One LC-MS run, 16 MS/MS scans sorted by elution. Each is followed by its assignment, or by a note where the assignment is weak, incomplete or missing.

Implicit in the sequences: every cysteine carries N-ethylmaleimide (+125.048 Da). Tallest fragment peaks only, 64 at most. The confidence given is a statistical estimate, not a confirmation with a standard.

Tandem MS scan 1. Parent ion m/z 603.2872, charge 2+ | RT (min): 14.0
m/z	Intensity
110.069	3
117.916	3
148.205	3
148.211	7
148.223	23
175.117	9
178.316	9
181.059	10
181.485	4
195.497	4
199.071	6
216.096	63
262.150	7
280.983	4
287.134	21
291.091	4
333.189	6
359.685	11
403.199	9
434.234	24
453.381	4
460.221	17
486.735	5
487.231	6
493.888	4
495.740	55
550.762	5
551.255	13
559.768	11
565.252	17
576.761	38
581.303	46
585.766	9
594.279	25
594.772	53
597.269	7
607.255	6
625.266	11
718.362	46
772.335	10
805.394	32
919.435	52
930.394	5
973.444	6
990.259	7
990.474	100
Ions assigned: {"imm H": 110.069, "y1": 175.117, "b2-NH3": 199.071, "b2": 216.096, "y2": 262.150, "b3": 287.134, "y3": 333.189, "y6^2": 359.685, "y7^2": 403.199, "y4": 434.234, "y8^2": 460.221, "y9-H2O^2": 486.735, "y9-NH3^2": 487.231, "y9^2": 495.740, "y10-H2O^2": 550.762, "y10-NH3^2": 551.255, "y10^2": 559.768, "y5": 581.303, "precursor-H2O^2": 594.279, "precursor-NH3^2": 594.772, "a6": 597.269, "b6-H2O": 607.255, "b6": 625.266, "y6": 718.362, "b7": 772.335, "y7": 805.394, "y8": 919.435, "y9-NH3": 973.444, "y9": 990.474}
Rank 1: SQANSHFTASR (confident, 99%)
Mods: none | Precursor mass error: +1.1 ppm | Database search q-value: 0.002

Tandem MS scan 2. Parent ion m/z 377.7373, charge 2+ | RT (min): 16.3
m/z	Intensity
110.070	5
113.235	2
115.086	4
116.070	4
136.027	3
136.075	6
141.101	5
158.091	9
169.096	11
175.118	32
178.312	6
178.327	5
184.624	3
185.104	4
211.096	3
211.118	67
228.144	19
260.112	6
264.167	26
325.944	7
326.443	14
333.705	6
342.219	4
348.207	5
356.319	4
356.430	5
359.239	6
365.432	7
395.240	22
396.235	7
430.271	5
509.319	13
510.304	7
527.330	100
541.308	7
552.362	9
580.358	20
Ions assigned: none
Rank 1: no confident match

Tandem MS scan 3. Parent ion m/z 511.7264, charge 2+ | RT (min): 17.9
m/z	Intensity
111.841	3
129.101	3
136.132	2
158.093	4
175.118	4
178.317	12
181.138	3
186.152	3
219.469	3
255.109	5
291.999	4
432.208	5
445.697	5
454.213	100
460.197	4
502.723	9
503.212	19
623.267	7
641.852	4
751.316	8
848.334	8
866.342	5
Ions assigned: {"y1-NH3": 158.093, "y1": 175.118, "b2-NH3": 255.109, "y6-NH3^2": 445.697, "y6^2": 454.213, "y3": 460.197, "precursor-H2O^2": 502.723, "precursor-NH3^2": 503.212, "y4": 623.267, "y5": 751.316, "b6": 848.334}
Rank 1: DRQYCGR (probable, 90%)
Mods: only the fixed ones | Precursor mass error: -1.7 ppm | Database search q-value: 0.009

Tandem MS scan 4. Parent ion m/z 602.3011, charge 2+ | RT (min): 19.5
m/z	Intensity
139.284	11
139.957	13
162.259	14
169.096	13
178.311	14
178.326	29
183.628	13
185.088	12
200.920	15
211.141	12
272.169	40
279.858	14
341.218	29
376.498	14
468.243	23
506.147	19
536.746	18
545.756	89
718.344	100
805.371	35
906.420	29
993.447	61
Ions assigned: {"b2": 211.141, "b5-H2O": 468.243, "y11-H2O^2": 536.746, "y11^2": 545.756, "y7": 718.344, "y8": 805.371, "y9": 906.420, "y10": 993.447}
Rank 1: LPSTSPSSSNAR (probable, 90%)
Mods: none | Precursor mass error: -1.2 ppm | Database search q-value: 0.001

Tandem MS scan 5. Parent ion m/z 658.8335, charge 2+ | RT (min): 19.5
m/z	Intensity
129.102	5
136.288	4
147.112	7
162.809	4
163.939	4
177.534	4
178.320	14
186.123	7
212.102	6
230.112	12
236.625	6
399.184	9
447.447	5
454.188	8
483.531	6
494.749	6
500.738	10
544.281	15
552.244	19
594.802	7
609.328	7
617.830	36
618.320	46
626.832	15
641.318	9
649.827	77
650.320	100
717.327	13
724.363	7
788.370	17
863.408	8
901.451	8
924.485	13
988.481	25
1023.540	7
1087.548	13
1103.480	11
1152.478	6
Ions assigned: none
Rank 1: no confident match

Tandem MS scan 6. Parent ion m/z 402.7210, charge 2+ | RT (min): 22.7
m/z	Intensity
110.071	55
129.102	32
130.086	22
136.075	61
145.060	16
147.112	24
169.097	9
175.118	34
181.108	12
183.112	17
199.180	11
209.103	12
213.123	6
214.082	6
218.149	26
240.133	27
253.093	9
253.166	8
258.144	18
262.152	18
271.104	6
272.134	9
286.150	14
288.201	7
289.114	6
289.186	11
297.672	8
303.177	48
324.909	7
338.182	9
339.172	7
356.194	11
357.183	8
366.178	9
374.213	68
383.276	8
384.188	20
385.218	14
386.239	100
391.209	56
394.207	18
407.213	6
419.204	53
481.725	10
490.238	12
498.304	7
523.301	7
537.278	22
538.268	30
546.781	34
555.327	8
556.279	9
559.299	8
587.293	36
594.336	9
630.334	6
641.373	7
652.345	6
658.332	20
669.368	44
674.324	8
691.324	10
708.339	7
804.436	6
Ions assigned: none
Rank 1: unidentified

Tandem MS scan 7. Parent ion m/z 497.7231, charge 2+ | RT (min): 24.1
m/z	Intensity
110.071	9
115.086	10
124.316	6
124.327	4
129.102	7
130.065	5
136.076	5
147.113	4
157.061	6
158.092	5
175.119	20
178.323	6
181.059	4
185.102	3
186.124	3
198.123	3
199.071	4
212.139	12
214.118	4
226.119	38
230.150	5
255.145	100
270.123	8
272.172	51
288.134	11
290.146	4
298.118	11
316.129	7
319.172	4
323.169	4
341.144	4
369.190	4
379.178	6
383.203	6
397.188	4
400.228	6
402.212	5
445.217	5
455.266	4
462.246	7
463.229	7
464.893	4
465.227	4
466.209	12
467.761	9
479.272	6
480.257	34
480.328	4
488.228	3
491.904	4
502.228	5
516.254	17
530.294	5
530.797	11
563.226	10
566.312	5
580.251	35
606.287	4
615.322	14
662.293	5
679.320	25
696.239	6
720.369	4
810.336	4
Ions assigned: {"y1-NH3": 158.092, "y1": 175.119, "a2": 288.134, "b2-H2O": 298.118, "b2": 316.129, "y3": 379.178, "b3-H2O": 397.188, "y4-CH4SO": 402.212, "y4": 466.209, "y5-CH4SO": 516.254, "y5-NH3": 563.226, "y5": 580.251, "y6-CH4SO": 615.322, "y6-NH3": 662.293, "y6": 679.320}
Rank 1: EWVNSGM(ox)R (probable, 95%)
Mods: oxidation on M7 | Precursor mass error: -2.2 ppm | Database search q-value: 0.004

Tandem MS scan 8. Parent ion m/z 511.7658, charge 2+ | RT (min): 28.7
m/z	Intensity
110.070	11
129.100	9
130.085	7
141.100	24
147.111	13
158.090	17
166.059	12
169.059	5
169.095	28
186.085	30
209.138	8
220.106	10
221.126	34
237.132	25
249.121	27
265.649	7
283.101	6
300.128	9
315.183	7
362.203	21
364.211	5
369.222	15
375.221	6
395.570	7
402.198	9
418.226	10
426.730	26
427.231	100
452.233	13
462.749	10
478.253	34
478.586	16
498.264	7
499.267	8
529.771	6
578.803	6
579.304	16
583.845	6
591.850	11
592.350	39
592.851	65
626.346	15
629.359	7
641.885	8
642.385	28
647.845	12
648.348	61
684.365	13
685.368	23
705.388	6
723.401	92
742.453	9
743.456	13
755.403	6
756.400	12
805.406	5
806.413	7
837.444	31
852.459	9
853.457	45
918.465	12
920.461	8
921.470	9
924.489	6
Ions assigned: {"y1-H2O": 129.100, "y1-NH3": 130.085, "y1": 147.111, "a2": 158.090, "b2-NH3": 169.059, "b2": 186.085, "b3-NH3": 283.101, "b3": 300.128, "y7^2": 362.203, "y6": 626.346, "y7-H2O": 705.388, "y7": 723.401, "y8": 837.444}
Rank 1: NANPPDLGPK (likely, 75%)

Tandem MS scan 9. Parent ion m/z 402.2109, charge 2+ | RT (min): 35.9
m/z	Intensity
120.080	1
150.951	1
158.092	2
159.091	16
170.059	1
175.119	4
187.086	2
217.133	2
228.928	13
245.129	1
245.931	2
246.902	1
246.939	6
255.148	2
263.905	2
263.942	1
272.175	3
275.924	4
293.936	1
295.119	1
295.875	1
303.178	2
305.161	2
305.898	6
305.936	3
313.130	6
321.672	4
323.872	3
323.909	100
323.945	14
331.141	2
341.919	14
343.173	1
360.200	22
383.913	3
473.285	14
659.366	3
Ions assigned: {"y1-NH3": 158.092, "imm W": 159.091, "y1": 175.119, "y3": 303.178, "b3-H2O": 313.130, "y6-NH3^2": 321.672, "b3": 331.141, "y4-NH3": 343.173, "y4": 360.200, "y5": 473.285, "y6": 659.366}
Rank 1: GSWLGGAR (probable, 95%)
Mods: none | Precursor mass error: -1.7 ppm | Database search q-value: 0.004

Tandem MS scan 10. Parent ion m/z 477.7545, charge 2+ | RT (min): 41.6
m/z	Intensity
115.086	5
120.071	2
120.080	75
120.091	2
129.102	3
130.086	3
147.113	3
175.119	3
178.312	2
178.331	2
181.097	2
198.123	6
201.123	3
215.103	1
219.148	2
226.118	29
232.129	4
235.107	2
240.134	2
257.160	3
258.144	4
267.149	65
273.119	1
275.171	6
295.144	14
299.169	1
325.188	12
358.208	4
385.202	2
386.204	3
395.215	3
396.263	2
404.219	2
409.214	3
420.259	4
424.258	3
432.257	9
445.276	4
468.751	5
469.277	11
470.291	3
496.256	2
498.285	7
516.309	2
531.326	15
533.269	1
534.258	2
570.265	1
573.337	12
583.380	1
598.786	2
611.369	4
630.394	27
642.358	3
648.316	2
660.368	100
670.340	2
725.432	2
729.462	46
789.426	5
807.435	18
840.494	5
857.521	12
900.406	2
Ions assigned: {"imm F": 120.080, "y1-H2O": 129.102, "y1-NH3": 130.086, "y1": 147.113, "int(FS)": 235.107, "y2-H2O": 257.160, "y2-NH3": 258.144, "a2": 267.149, "int(SGAG)": 273.119, "y2": 275.171, "b2": 295.144, "int(GLQ)": 299.169, "y8-H2O^2": 395.215, "y8^2": 404.219, "y4": 445.276, "precursor-H2O^2": 468.751, "y5": 516.309, "y6": 573.337, "y7-H2O": 642.358, "y7": 660.368, "y8-H2O": 789.426, "y8": 807.435}
Rank 1: FFSGAGLQK (confident, 99%)
Mods: none | Precursor mass error: -2.7 ppm | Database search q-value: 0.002

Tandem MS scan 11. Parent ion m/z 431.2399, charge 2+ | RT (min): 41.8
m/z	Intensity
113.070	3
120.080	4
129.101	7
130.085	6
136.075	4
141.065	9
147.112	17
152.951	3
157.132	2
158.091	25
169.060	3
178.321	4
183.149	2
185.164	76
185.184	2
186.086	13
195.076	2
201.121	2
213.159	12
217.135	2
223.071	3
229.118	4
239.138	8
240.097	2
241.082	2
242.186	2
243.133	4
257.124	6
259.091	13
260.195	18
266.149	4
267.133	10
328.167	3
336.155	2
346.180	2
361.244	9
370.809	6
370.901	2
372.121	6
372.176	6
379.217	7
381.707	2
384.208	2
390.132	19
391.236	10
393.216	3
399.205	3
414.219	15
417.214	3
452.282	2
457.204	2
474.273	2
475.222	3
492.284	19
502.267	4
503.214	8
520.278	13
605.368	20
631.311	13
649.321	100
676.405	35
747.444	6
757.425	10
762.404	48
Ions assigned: {"y1-H2O": 129.101, "y1-NH3": 130.085, "y1": 147.112, "a2": 185.164, "b2": 213.159, "int(EE-H2O)": 241.082, "y2-H2O": 242.186, "int(IE)": 243.133, "int(EE)": 259.091, "y2": 260.195, "int(EEM-H2O)": 372.121, "int(IEE)": 372.176, "y6^2": 381.707, "int(EEM)": 390.132, "y3": 391.236, "y4-H2O": 502.267, "int(IEEM)": 503.214, "y4": 520.278, "y5-H2O": 631.311, "y5": 649.321, "y6": 762.404}
Rank 1: VIEEMIK (confident, 98%)
Mods: none | Precursor mass error: -2.9 ppm | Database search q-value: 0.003
Further peaks fit a co-eluting peptide: NAAIMTLK, 2+, precursor 431.25. Ions: b2 186.086, b3 257.124, y3 361.244, y4 492.284, y5 605.368, y6 676.405, y7 747.444

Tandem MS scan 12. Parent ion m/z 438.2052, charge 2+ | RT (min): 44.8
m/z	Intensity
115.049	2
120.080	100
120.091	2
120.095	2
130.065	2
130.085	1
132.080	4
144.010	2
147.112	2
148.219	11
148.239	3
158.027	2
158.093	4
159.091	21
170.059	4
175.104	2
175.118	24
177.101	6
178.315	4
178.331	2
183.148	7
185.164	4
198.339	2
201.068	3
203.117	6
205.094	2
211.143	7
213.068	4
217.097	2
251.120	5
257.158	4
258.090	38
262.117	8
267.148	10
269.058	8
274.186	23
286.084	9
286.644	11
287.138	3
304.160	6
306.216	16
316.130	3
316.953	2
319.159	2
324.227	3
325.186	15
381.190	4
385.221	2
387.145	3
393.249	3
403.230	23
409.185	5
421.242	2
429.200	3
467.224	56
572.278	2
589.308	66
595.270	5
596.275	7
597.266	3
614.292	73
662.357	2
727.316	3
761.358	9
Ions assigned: {"b2": 115.049, "imm F": 120.080, "y1-NH3": 158.093, "y1": 175.118, "int(GF-CO)": 177.101, "int(GF)": 205.094, "b3": 262.117, "y2-NH3": 287.138, "y2": 304.160, "a4": 381.190, "b4": 409.185, "precursor-H2O^2": 429.200, "y3": 467.224, "y4-H2O": 596.275, "y4-NH3": 597.266, "y4": 614.292, "y5": 761.358}
Rank 1: GGFFYER (likely, 80%)

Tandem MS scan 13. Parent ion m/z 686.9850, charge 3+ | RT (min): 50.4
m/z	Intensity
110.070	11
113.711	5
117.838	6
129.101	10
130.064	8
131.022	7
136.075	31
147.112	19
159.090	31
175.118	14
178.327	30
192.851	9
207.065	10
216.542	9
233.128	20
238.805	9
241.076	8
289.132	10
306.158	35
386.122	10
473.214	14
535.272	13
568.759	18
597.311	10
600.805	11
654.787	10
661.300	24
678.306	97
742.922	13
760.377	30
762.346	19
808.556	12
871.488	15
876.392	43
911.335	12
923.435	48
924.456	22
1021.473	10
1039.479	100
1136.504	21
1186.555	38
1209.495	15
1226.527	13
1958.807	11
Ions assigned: {"imm H": 110.070, "imm Y": 136.075, "y1": 175.118, "y9^2": 568.759, "b6": 597.311, "y5": 661.300, "b7": 760.377, "y6": 762.346, "y7": 876.392, "b8": 923.435, "y9": 1136.504}
Rank 1: GLAHFAYYPYNTGYEHR (confident, 99%)
Mods: none | Precursor mass error: -2.5 ppm | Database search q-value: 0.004

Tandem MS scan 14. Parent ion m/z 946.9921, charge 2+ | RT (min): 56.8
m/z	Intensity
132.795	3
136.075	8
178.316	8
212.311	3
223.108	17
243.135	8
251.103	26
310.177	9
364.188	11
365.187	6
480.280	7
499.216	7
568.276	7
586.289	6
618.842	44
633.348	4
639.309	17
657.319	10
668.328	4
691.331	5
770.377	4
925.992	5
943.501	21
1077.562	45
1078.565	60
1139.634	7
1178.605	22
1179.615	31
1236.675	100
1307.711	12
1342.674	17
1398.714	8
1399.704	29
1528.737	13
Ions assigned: {"b7-H2O": 568.276, "b7": 586.289, "y13^2": 618.842, "b8-H2O": 639.309, "b8": 657.319, "y10": 943.501, "y12": 1139.634, "y13": 1236.675, "y14": 1307.711}
Rank 1: TAAGGDLAPPVPNVGGGTVSR (possible, 60%)

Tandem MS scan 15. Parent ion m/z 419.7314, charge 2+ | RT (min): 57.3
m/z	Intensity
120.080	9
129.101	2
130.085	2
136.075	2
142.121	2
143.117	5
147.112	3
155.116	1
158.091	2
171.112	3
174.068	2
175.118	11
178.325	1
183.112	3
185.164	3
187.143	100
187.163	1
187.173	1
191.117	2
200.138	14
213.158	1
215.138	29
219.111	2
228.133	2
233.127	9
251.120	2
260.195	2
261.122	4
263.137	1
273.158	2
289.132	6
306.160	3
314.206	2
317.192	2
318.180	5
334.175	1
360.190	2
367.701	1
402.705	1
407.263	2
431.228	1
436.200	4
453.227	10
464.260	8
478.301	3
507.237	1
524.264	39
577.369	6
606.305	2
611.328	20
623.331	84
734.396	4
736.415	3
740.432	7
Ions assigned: {"imm F": 120.080, "y1-NH3": 158.091, "y1": 175.118, "a2": 200.138, "b2": 228.133, "y3": 317.192, "y4": 464.260, "y5": 611.328}
Rank 1: NLFFAAR (possible, 45%)
Further peaks fit a co-eluting peptide: TLVAFMR, 2+, precursor 419.24. Ions: b2 215.138, y2 306.160, b3 314.206, y3 453.227, y4 524.264, y5 623.331, y6 736.415

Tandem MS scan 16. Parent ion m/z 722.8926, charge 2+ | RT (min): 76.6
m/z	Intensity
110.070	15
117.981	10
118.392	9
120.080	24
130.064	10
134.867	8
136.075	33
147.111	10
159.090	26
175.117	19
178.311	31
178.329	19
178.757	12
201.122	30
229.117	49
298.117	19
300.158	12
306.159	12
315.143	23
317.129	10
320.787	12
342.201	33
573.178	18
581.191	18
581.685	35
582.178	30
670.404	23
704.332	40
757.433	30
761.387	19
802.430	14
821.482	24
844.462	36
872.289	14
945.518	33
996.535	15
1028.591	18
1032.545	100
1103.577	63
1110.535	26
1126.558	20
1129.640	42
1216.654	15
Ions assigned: {"imm W": 159.090, "y1": 175.117, "a2": 201.122, "b2": 229.117, "b3": 342.201, "y5": 670.404, "y6": 757.433, "y7": 844.462, "y8": 945.518, "y9": 1032.545, "y10": 1103.577, "y11": 1216.654}
Rank 1: DILASTSSPWLVR (confident, 99%)
Mods: none | Precursor mass error: -1.1 ppm | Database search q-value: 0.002

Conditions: Species in the dataset: Yarrowia lipolytica and Rhodotorula toruloides. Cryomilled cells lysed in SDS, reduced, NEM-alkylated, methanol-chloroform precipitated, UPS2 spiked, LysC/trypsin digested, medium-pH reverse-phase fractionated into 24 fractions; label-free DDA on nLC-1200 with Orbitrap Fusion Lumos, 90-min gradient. Experimental condition: strain: IFO0880; material: cells; method: label-free data-dependent acquisition, Orbitrap Fusion Lumos. The proteins had been digested by trypsin. Ion dissociation was performed by HCD.